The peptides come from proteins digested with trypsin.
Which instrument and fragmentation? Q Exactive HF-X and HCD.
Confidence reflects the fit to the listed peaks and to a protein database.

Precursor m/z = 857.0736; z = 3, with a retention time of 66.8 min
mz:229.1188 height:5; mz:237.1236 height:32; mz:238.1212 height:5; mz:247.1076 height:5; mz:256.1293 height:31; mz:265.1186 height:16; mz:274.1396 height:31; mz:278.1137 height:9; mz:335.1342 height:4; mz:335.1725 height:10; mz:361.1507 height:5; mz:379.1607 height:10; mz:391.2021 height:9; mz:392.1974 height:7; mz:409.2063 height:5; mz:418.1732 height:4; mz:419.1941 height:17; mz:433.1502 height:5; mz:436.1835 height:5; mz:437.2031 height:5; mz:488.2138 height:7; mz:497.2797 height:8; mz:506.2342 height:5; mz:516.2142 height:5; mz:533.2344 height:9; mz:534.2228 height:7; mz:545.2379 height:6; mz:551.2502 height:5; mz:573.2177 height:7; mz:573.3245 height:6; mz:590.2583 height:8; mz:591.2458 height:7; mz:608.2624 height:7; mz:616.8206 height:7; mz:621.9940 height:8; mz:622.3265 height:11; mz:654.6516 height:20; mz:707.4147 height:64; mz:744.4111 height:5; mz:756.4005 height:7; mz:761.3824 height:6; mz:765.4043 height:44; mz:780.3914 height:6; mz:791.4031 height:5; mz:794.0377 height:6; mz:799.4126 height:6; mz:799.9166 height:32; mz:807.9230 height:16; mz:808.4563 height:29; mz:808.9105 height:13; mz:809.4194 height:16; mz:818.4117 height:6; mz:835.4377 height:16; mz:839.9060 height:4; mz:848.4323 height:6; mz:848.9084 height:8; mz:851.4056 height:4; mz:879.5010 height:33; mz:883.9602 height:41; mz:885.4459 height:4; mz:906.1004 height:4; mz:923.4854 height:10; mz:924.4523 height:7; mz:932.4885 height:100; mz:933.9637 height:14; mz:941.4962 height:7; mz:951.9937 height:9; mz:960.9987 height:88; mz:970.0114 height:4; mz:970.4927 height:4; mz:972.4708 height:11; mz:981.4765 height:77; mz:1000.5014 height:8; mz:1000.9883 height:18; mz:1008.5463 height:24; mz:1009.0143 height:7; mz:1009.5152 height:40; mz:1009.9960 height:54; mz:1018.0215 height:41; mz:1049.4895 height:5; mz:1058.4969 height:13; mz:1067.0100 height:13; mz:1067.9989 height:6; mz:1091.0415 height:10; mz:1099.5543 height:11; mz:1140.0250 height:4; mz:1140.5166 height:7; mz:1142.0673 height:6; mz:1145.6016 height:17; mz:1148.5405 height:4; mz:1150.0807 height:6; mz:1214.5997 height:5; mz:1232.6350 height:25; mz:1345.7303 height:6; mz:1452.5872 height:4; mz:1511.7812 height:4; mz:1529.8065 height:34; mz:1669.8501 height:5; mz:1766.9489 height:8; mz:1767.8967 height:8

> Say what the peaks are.
497.2797: y4; 707.4147: y6 +PL; 808.4563: y7 +T; 879.5010: y8 +A; 1008.5463: y9 +E; 1145.6016: y10 +H; 1232.6350: y11 +S; 616.8206: y11(2+); 1345.7303: y12 +L; 1529.8065: y14 +PS; 765.4043: y14(2+); 848.9084: y15(2+) +S(+79.97); 981.4765: y18(2+) +PPA; 1009.9960: y19(2+) +G; 1067.0100: y20(2+) +N; 1148.5405: y21(2+) +Y; 274.1396: b3 +TAT; 437.2031: b4 +Y; 551.2502: b5 +N; 608.2624: b6 +G; 1511.7812: y14-18; 756.4005: y14-18(2+); 799.9166: y15-98(2+); 839.9060: y15-18(2+); 1669.8501: y16-98; 835.4377: y16-98(2+); 883.9602: y17-98(2+); 932.4885: y18-98(2+); 972.4708: y18-18(2+); 960.9987: y19-98(2+); 1000.9883: y19-18(2+); 1018.0215: y20-98(2+); 1058.4969: y20-17(2+); 1099.5543: y21-98(2+); 1140.0250: y21-17(2+); 1150.0807: y22-98(2+); 256.1293: b3-18; 419.1941: b4-18; 533.2344: b5-18; 534.2228: b5-17; 590.2583: b6-18; 591.2458: b6-17; 409.2063: a4; 851.4056: prec-17(3+); 237.1236: int. TY-28; 247.1076: int. TY-18; 265.1186: int. TY; 278.1137: int. YN; 335.1342: int. YNG; 361.1507: int. TYN-18; 379.1607: int. TYN; 433.1502: int. PPAS(+79.97); 436.1835: int. TYNG; 1140.5166: y21-17(2+) 13C

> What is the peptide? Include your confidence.
1. TATYNGPPAS(+79.97)PSLSHEATPLSQTR(+6.02) | confident, 99%

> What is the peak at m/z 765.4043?
The peak at m/z 765.4043 belongs to y14(2+), i.e. the last 14 residues (PSLSHEATPLSQTR), charge 2+.

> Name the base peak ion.
You are looking at y18-98(2+) at m/z 932.4885, which corresponds to the last 18 residues (PPASPSLSHEATPLSQTR), charge 2+ after loss of phosphoric acid.